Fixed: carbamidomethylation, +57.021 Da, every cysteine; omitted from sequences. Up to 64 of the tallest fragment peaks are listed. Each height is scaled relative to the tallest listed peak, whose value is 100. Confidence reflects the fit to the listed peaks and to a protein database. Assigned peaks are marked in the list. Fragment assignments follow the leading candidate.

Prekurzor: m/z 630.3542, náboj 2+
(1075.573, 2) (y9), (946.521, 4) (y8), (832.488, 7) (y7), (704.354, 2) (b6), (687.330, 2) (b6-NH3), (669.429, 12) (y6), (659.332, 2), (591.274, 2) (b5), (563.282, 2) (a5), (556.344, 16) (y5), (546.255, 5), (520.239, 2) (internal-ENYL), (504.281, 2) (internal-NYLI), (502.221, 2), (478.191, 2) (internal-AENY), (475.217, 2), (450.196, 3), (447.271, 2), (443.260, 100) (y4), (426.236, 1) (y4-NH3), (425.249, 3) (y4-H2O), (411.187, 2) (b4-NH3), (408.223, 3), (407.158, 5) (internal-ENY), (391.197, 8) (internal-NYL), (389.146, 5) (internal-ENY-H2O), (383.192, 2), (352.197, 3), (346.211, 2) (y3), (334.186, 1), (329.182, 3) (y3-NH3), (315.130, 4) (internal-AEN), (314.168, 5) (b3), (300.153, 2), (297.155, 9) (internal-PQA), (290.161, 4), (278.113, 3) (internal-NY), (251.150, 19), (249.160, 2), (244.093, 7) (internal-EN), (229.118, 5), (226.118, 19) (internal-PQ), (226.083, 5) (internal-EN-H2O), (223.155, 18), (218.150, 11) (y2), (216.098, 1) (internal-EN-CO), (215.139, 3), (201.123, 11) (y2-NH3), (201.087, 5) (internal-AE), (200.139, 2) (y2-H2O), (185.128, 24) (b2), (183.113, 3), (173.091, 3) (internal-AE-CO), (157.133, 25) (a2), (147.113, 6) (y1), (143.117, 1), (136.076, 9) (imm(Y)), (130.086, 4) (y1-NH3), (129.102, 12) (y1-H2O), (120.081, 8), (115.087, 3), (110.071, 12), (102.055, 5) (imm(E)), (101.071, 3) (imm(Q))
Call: IAENYLIPQAK - very high, 99%
PTMs: none
Calculated mass: 1258.6921 Da
Cleavages seen: 9 of 10
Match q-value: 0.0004
Measured neutral mass: 1258.694 Da
Stretches of unproven order: I1-A2

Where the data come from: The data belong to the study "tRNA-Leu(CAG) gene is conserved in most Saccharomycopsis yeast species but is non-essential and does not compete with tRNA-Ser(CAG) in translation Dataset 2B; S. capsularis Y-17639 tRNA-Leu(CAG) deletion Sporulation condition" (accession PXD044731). The sample under study is from Saccharomycopsis capsularis. Experimental condition: strain: NRRL Y-17639; genotype: tRNA-Leu(CAG) deletion; material: cells; treatment: sporulation condition; medium: YM agar; time: 24 days at 25 °C. The proteins were cleaved with trypsin. The peptides were measured on Q Exactive. Fragments with a clear isotope pattern were recalculated as singly charged ions.